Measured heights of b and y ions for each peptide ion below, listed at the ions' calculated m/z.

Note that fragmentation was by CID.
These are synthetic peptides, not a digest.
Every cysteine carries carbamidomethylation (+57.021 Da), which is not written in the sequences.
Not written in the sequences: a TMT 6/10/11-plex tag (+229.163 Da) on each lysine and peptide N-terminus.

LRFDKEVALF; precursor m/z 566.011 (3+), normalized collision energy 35
166.086  5% y1, 250.181  9% b2 2+, 279.170  11% y2,
343.254  5% b1, 381.229  100% b4 2+, 449.276  73% y4,
468.292  7% y6 2+, 559.858  23% b5 2+, 624.379  34% b6 2+,
673.913  41% b7 2+, 677.390  7% y9 2+, 709.432  98% b8 2+,
761.451  30% b4, 765.974  48% b9 2+, 935.576  25% y6

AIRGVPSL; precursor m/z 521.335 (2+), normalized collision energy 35
219.134  17% y2, 301.207  15% b1, 314.692  31% y6 2+,
316.187  100% y3, 363.745  42% b5 2+, 412.271  42% b6 2+,
414.291  17% b2, 415.255  8% y4, 455.787  60% b7 2+,
472.277  2% y5, 570.393  17% b3, 627.414  6% b4,
628.378  10% y6, 726.482  50% b5, 741.462  17% y7,
910.567  4% b7

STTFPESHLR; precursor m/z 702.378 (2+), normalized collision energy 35
288.203  5% y2, 317.202  14% b1, 369.698  2% y6 2+,
418.250  9% b2, 425.262  5% y3, 443.233  1% y7 2+,
512.294  100% y4, 519.298  26% b3, 558.780  25% b8 2+,
615.322  23% b9 2+, 641.337  4% y5, 666.366  62% b4,
738.389  56% y6, 763.419  2% b5, 885.458  27% y7,
892.461  78% b6, 979.493  24% b7, 986.505  23% y8,
1087.553  22% y9, 1116.552  16% b8, 1229.636  18% b9

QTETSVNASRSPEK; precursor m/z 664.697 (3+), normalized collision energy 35
301.689  6% y3 2+, 358.229  19% b1, 376.276  33% y1,
459.276  6% b2, 502.290  8% y7 2+, 505.318  8% y2,
559.312  6% y8 2+, 588.319  25% b3, 602.371  65% y3,
608.846  6% y9 2+, 652.344  71% b10 2+, 689.403  58% y4,
695.860  19% b11 2+, 702.886  46% y11 2+, 767.407  21% y12 2+,
776.399  12% b5, 808.908  40% b13 2+, 817.931  100% y13 2+,
875.467  15% b6, 932.536  4% y6, 989.510  8% b7,
1060.547  8% b8, 1117.616  2% y8, 1147.579  4% b9

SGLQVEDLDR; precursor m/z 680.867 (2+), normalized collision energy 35
290.146  2% y2, 317.202  5% b1, 324.153  2% y5 2+,
374.224  5% b2, 403.230  56% y3, 487.308  11% b3,
518.257  20% y4, 615.366  25% b4, 647.299  4% y5,
714.435  16% b5, 746.368  6% y6, 843.477  29% b6,
874.427  6% y7, 958.504  100% b7, 987.511  3% y8,
1044.532  11% y9, 1071.588  8% b8, 1186.615  59% b9

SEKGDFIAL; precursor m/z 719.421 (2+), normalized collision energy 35
430.766  1% b4 2+, 446.245  3% b2, 488.279  100% b5 2+,
561.813  45% b6 2+, 618.355  74% b7 2+, 653.874  48% b8 2+,
975.551  2% b5, 992.598  3% y7, 1121.640  1% y8,
1122.620  2% b6